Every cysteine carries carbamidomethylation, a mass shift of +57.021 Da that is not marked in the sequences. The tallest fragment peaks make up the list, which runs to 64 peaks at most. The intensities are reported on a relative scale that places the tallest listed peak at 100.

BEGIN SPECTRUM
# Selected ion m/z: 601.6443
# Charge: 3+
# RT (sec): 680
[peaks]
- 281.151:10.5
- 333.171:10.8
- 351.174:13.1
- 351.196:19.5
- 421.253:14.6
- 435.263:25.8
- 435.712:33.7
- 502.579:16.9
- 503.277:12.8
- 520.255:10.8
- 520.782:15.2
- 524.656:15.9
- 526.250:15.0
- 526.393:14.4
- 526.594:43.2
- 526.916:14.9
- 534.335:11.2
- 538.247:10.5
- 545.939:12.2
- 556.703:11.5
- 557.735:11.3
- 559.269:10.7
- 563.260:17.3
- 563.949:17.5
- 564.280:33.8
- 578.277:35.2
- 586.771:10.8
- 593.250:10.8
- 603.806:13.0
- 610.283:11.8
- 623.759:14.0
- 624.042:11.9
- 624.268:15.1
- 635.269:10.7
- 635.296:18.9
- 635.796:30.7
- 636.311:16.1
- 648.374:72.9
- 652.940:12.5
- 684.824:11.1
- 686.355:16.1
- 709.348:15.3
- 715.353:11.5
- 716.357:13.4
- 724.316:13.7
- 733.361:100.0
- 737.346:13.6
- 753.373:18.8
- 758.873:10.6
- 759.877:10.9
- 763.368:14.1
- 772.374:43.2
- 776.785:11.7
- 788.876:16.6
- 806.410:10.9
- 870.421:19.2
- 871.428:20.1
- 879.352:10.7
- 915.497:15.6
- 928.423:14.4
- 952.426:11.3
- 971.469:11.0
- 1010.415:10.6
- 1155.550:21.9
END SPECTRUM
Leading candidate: LLAHVNPSTHTENELK (0.99)
Mods: none; Molecular formula: C78H127N23O26; Calculated mass: 1801.9323 Da; Stretches of unproven order: P7-S8, T11-E12, N13-E14, L15-K16
Fragment ions: 351.174 int(HVN), 421.253 int(LAHV), 435.263 b4, 435.712 y7 2+, 502.579 y13 3+, 503.277 y4, 534.335 b5, 563.949 y15 3+, 564.280 y15 3+ 13C, 578.277 y10 2+, 635.296 y11 2+, 648.374 b6, 684.824 y12 2+, 715.353 y6-H2O, 733.361 y6, 753.373 y13 2+, 763.368 b14-H2O 2+, 772.374 b14 2+, 788.876 y14 2+, 870.421 y7, 871.428 y7 13C, 915.497 b9-H2O, 971.469 y8, 1155.550 y10

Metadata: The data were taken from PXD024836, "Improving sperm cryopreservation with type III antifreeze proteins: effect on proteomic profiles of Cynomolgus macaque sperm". The sample: organism: Macaca fascicularis; material: sperm. Digestion protease: trypsin. Instrument of acquisition: timsTOF Pro.